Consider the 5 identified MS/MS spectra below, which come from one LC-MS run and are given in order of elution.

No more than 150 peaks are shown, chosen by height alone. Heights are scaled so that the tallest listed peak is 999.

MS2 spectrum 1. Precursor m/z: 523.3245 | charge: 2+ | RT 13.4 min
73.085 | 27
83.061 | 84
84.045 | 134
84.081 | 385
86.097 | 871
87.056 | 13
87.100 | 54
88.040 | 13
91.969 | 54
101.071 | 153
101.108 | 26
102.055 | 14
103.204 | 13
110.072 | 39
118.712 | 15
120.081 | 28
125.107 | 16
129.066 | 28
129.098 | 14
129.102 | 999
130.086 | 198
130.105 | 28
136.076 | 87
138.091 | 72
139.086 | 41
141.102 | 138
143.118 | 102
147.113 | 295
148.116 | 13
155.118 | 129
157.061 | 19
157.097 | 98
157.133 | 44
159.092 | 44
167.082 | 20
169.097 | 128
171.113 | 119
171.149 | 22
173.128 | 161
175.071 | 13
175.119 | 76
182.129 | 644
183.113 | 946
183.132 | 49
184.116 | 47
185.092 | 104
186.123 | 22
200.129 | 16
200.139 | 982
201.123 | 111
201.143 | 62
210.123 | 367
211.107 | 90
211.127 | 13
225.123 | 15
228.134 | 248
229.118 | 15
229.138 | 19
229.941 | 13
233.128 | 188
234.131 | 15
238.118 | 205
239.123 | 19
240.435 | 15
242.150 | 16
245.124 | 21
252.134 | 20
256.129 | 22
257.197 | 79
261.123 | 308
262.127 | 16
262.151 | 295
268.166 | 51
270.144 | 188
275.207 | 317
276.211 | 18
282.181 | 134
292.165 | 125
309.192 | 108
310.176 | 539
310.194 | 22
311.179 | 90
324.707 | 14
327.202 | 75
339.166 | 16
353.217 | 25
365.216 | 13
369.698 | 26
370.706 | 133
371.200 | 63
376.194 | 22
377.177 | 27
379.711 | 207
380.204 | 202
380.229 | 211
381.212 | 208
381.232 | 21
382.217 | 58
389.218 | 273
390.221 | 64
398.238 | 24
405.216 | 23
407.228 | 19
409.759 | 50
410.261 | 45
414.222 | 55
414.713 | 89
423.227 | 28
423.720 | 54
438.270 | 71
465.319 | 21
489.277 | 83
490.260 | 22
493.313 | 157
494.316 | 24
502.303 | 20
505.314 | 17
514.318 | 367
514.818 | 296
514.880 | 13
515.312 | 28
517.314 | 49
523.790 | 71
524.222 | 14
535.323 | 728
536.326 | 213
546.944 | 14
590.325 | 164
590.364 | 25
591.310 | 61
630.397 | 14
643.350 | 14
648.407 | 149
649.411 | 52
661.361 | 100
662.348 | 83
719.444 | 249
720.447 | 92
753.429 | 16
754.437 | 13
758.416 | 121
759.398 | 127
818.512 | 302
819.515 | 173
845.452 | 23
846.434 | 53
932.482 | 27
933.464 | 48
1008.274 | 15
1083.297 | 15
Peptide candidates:
#1 QVVALPYKK (99%)
Modified residues: none
Error: +1.2 ppm
Share of listed intensity explained: 64%
Bond coverage: 7 of 8
Order not shown by the fragments: Q1-V2
Fragment matches:
immonium Q-NH3 84.045
immonium K-NH3 84.081
immonium L/I 86.097
immonium L/I M+1 87.100
a1+ 101.071
immonium K 101.108
y1-H2O+ 129.102
y1-NH3+ 130.086
y1-H2O+ M+1 130.105
immonium Y 136.076
internal VA-CO 143.118
y1+ 147.113
y1+ M+1 148.116
internal VA 171.113
a2+ 200.139
a2+ M+1 201.143
b2-H2O+ 210.123
b2-NH3+ 211.107
b2-H2O+ M+1 211.127
b2+ 228.134
b2+ M+1 229.138
internal PY-CO 233.128
internal PY-CO M+1 234.131
y2-H2O+ 257.197
internal PY 261.123
internal PY M+1 262.127
y4++ 268.166
y2+ 275.207
y2+ M+1 276.211
internal ALP 282.181
internal YK 292.165
b3-H2O+ 309.192
b3-NH3+ 310.176
b3-H2O+ M+1 310.194
b3-NH3+ M+1 311.179
y5++ 324.707
b3+ 327.202
b4-H2O+ 380.229
b4-NH3+ 381.212
b4-H2O+ M+1 381.232
b4-NH3+ M+1 382.217
internal PYK 389.218
internal PYK M+1 390.221
b4+ 398.238
y7++ 409.759
y7++ M+1 410.261
y3+ 438.270
b5-H2O+ 493.313
b5-H2O+ M+1 494.316
internal LPYK 502.303
p-H2O++ 514.318
p-H2O++ M+1 514.818
y4-H2O+ 517.314
y4+ 535.323
y4+ M+1 536.326
b6-H2O+ 590.364
y5+ 648.407
y5+ M+1 649.411
y6+ 719.444
y6+ M+1 720.447
b7-H2O+ 753.429
b7-H2O+ M+1 754.437
y7+ 818.512
y7+ M+1 819.515
Apparently also in the isolation window: LSSPATLNSR, charge 2, m/z 523.29; its peaks: y1+ 175.119, b2+ 201.123, y2+ 262.151, y3+ 376.194, y4+ 489.277, y5+ 590.325, y6+ 661.361, y7+ 758.416, y8+ 845.452, y9+ 932.482

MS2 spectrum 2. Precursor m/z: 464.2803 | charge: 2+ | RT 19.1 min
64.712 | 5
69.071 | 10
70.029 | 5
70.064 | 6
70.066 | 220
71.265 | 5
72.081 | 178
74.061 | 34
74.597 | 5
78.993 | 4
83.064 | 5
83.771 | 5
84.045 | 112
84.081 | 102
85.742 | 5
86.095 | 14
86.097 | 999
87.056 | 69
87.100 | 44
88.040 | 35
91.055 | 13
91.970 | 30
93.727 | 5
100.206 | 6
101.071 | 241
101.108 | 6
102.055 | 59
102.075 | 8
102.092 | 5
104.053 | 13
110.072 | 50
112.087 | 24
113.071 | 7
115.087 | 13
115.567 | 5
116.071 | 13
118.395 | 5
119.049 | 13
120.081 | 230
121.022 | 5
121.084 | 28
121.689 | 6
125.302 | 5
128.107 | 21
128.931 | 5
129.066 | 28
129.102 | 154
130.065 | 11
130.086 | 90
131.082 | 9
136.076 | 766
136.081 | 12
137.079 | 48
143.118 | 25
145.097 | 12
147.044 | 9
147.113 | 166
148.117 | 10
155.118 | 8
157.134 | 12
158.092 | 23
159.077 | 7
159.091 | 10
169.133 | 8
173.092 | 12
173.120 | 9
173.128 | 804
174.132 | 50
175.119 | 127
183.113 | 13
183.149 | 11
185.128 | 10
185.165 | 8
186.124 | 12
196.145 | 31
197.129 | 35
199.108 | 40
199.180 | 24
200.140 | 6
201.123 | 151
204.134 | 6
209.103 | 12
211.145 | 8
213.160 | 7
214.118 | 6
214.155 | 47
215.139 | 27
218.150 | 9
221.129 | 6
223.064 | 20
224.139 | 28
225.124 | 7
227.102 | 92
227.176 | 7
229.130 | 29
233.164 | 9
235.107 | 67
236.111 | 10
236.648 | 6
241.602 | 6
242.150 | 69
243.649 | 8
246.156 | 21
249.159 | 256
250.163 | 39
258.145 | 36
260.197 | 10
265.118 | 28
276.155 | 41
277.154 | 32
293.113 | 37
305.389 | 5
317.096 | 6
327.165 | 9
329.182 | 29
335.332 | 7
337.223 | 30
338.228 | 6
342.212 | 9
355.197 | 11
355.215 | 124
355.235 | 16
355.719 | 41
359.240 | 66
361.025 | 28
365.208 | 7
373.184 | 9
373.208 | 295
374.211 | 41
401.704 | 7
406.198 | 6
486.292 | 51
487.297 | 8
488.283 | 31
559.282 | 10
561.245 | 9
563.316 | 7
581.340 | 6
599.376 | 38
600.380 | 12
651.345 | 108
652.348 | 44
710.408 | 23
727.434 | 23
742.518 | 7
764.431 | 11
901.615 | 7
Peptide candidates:
#1 SLQILPEK (98%)
Modified residues: none
Error: +2.5 ppm
Share of listed intensity explained: 57%
Bond coverage: 6 of 7
Order not shown by the fragments: S1-L2
Fragment matches:
immonium P 70.066
immonium E-H2O 84.045
immonium K-NH3 84.081
immonium L/I 86.097
immonium L/I M+1 87.100
immonium Q 101.071
immonium K 101.108
immonium E 102.055
immonium Q M+1 102.075
y1-H2O+ 129.102
y1-NH3+ 130.086
y1+ 147.113
y1+ M+1 148.117
a2+ 173.128
a2+ M+1 174.132
b2-H2O+ 183.113
internal LP-CO 183.149
internal PE-CO 199.108
internal IL-CO 199.180
b2+ 201.123
internal LP 211.145
internal LQ-CO 214.155
internal PE 227.102
internal IL 227.176
internal LQ 242.150
y4++ 243.649
y2-H2O+ 258.145
y2+ 276.155
b3+ 329.182
y3-H2O+ 355.197
y6-H2O++ 355.215
internal LQI 355.235
y6-H2O++ M+1 355.719
y3+ 373.208
y3+ M+1 374.211
y4+ 486.292
y4+ M+1 487.297
y5+ 599.376
y5+ M+1 600.380
y6-NH3+ 710.408
y6+ 727.434

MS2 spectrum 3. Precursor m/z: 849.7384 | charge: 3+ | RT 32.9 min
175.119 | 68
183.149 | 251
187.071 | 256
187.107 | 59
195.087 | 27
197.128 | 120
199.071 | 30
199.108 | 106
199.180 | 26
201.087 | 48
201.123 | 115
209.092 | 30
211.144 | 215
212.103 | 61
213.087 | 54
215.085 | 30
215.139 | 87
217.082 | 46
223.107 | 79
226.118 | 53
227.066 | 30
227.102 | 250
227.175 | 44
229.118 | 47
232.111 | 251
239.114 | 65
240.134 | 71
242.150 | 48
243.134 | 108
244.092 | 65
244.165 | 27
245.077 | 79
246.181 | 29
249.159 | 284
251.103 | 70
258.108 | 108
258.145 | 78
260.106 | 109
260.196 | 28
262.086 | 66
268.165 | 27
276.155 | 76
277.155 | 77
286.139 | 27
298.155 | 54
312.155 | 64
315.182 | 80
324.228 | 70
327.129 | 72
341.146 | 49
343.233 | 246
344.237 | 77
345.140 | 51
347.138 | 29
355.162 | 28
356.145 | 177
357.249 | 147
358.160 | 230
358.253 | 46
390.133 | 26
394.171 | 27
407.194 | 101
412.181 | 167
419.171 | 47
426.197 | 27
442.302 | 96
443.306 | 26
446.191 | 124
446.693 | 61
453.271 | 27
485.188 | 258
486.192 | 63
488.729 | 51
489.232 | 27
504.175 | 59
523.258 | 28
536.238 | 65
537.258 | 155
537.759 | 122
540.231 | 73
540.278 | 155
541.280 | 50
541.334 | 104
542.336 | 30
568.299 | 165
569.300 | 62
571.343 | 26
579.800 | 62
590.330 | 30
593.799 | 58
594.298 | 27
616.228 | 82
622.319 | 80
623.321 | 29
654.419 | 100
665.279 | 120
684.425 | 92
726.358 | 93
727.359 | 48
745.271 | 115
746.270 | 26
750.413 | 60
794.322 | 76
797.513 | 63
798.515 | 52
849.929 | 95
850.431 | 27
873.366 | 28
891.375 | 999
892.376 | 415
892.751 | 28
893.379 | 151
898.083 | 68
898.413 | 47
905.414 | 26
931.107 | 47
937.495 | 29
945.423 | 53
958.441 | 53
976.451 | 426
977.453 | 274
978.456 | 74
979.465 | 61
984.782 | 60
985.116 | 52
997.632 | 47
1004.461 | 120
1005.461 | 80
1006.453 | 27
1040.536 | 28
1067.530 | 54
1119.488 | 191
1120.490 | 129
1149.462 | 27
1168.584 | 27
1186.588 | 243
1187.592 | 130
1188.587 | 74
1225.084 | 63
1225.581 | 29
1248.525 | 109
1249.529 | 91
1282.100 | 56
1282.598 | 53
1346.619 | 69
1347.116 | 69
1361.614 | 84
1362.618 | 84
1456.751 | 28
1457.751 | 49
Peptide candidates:
#1 YSWKPEGGAPIIEDIPEEEMEK (99%)
Modified residues: none
Error: +1.8 ppm
Share of listed intensity explained: 51%
Bond coverage: 14 of 21
Order not shown by the fragments: Y1-S2, W3-G8, E21-K22
Fragment matches:
a2+ 223.107
internal GAP 226.118
internal EGG 244.092
b2+ 251.103
y2-H2O+ 258.145
y4-NH3++ 260.106
y2+ 276.155
internal PII 324.228
internal PEGG 341.146
internal PEE 356.145
internal IED 358.160
internal EEM 390.133
y3+ 407.194
internal PEGGA 412.181
b3-H2O+ 419.171
y7++ 446.191
y7++ M+1 446.693
internal PIIE 453.271
internal PEEE 485.188
internal PEEE M+1 486.192
b9++ 488.729
b9++ M+1 489.232
y4+ 536.238
b10++ 537.258
b10++ M+1 537.759
internal WKPE 541.280
internal PIIED 568.299
internal PIIED M+1 569.300
b11++ 593.799
b11++ M+1 594.298
internal PEEEM 616.228
y5+ 665.279
internal PEEEME 745.271
internal PEEEME M+1 746.270
y6+ 794.322
y7-H2O+ 873.366
y7+ 891.375
y7+ M+1 892.376
y7+ M+2 893.379
b8+ 905.414
b9-H2O+ 958.441
b9+ 976.451
b9+ M+1 977.453
b9+ M+2 978.456
b9+ M+3 979.465
y8+ 1004.461
y8+ M+1 1005.461
y9+ 1119.488
y9+ M+1 1120.490
b11-H2O+ 1168.584
b11+ 1186.588
b11+ M+1 1187.592
b11+ M+2 1188.587
y10+ 1248.525
y10+ M+1 1249.529
y11+ 1361.614
y11+ M+1 1362.618
Apparently also in the isolation window: GEASVC(+57.02)VEDWESGDRFTC(+57.02)TVTHTDLPSPLK, charge 4, m/z 849.14; its peaks: b2+ 187.071, b3+ 258.108, y2+ 260.196, b4+ 345.140, y3+ 357.249, y5+ 541.334, y6+ 654.419

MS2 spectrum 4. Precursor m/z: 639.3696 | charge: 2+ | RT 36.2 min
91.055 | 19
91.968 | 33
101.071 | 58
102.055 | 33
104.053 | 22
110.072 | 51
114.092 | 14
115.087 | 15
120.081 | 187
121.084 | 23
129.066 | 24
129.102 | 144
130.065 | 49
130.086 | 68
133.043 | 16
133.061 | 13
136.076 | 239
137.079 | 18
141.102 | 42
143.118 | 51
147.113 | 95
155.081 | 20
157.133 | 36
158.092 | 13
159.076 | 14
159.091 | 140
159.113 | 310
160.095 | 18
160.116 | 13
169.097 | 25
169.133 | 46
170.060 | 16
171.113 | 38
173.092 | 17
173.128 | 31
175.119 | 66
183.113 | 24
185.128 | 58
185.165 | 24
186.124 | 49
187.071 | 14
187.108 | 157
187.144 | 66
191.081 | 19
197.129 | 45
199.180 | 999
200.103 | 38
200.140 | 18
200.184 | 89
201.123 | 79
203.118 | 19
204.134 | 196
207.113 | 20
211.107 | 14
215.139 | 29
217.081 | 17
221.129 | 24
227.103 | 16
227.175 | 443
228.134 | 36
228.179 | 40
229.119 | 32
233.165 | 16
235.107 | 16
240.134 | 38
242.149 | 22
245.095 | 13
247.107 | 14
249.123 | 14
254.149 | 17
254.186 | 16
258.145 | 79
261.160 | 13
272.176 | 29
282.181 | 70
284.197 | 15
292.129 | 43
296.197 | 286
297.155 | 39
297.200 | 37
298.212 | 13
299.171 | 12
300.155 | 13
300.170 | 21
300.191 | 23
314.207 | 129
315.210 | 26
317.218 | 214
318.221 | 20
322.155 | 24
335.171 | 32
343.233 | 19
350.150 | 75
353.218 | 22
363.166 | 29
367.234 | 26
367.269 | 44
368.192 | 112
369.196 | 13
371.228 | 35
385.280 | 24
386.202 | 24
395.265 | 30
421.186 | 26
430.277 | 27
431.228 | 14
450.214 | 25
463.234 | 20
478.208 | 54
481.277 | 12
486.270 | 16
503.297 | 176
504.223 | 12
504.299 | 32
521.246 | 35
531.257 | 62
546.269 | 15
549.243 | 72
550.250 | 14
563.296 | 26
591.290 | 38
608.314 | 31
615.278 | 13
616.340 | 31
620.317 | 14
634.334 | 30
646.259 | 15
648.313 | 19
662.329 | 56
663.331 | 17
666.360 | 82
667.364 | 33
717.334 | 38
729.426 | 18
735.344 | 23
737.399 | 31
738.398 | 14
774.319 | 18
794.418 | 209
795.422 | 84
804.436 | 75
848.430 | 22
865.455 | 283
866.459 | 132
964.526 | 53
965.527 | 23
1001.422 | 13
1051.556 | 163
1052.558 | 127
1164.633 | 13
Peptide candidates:
#1 LLSVAGAYWLGK (99%)
Modified residues: none
Error: +5.2 ppm
Share of listed intensity explained: 67%
Bond coverage: 11 of 11
Order not shown by the fragments: none
Fragment matches:
internal AG-CO 101.071
internal AG 129.066
y1-H2O+ 129.102
y1-NH3+ 130.086
immonium Y 136.076
immonium Y M+1 137.079
internal VA-CO 143.118
y1+ 147.113
immonium W 159.091
immonium W M+1 160.095
internal VA 171.113
internal LS-CO 173.128
internal LS-H2O 183.113
y2-H2O+ 186.124
y2-NH3+ 187.108
a2+ 199.180
internal AGA 200.103
a2+ M+1 200.184
internal LS 201.123
y2+ 204.134
internal AY-CO 207.113
b2+ 227.175
internal VAG 228.134
b2+ M+1 228.179
internal AY 235.107
internal SVA-H2O 240.134
internal SVA 258.145
internal WL-CO 272.176
internal GAY 292.129
b3-H2O+ 296.197
b3-H2O+ M+1 297.200
internal VAGA 299.171
internal WL 300.170
y3-NH3+ 300.191
b3+ 314.207
b3+ M+1 315.210
y3+ 317.218
y3+ M+1 318.221
internal YW-CO 322.155
internal YW 350.150
internal AGAY 363.166
internal LSVA 371.228
b4-H2O+ 395.265
internal AYW 421.186
internal YWL 463.234
internal GAYW 478.208
y4-NH3+ 486.270
y4+ 503.297
y4+ M+1 504.299
y5+ 666.360
y5+ M+1 667.364
y6+ 737.399
y6+ M+1 738.398
y7+ 794.418
y7+ M+1 795.422
y8-NH3+ 848.430
y8+ 865.455
y8+ M+1 866.459
y9+ 964.526
y9+ M+1 965.527
y10+ 1051.556
y10+ M+1 1052.558
y11+ 1164.633

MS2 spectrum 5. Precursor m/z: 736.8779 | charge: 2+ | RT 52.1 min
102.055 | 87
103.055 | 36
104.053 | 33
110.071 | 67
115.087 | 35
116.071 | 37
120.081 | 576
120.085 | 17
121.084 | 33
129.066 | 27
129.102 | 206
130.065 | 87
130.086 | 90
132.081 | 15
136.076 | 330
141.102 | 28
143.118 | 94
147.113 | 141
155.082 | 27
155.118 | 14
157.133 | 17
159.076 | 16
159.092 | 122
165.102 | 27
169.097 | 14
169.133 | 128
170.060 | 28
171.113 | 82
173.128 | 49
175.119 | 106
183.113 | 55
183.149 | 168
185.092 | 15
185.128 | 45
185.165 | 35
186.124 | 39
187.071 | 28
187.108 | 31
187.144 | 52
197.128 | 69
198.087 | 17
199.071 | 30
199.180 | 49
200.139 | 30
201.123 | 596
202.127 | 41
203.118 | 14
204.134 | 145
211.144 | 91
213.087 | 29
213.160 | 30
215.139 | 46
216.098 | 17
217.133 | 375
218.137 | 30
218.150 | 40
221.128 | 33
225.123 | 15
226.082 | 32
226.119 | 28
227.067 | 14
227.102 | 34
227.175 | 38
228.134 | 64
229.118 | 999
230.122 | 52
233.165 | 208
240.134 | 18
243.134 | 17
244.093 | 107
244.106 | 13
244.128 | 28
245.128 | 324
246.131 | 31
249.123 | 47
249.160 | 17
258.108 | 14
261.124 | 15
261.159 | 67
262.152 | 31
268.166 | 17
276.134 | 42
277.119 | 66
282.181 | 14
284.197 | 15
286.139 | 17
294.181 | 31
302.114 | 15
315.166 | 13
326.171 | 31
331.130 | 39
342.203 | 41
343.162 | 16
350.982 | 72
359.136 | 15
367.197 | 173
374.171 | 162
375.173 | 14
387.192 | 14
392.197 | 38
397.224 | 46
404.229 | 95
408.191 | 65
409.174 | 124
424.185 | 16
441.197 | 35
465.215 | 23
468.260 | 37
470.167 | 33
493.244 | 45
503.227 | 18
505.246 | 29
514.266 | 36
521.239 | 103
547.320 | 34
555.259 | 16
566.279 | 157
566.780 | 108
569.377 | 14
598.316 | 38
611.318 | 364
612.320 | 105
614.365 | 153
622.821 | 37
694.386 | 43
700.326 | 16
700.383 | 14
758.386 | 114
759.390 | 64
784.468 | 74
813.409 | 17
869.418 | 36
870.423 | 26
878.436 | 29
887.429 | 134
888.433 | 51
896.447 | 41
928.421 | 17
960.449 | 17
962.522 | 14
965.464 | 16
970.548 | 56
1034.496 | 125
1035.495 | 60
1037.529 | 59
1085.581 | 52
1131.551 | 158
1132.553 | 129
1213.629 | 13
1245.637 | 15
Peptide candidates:
#1 VELPFEFPFYGK (99%)
Modified residues: none
Error: +1.7 ppm
Share of listed intensity explained: 64%
Bond coverage: 10 of 11
Order not shown by the fragments: V1-E2
Fragment matches:
immonium E 102.055
immonium F 120.081
immonium F M+1 121.084
y1-H2O+ 129.102
y1-NH3+ 130.086
immonium Y 136.076
y1+ 147.113
internal LP-CO 183.149
y2-H2O+ 186.124
y2-NH3+ 187.108
a2+ 201.123
a2+ M+1 202.127
y2+ 204.134
internal LP 211.144
internal EL-CO 215.139
internal PF-CO 217.133
internal PF-CO M+1 218.137
internal EL-H2O 225.123
b2+ 229.118
b2+ M+1 230.122
internal EL 243.134
internal PF 245.128
internal PF M+1 246.131
internal FE-CO 249.123
internal FE 277.119
b3+ 342.203
y3+ 367.197
internal PFE 374.171
internal PFE M+1 375.173
internal FPF 392.197
internal PFY 408.191
internal FEF 424.185
internal PFYG 465.215
y4+ 514.266
internal PFEF 521.239
internal FPFY 555.259
y9++ 566.279
y9++ M+1 566.780
y5+ 611.318
y5+ M+1 612.320
y10++ 622.821
y6+ 758.386
y6+ M+1 759.390
y7-H2O+ 869.418
y7-H2O+ M+1 870.423
y7+ 887.429
y7+ M+1 888.433
y8+ 1034.496
y8+ M+1 1035.495
y9+ 1131.551
y9+ M+1 1132.553

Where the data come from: The proteins underwent trypsin digestion. Run on Q Exactive, fragmented with HCD.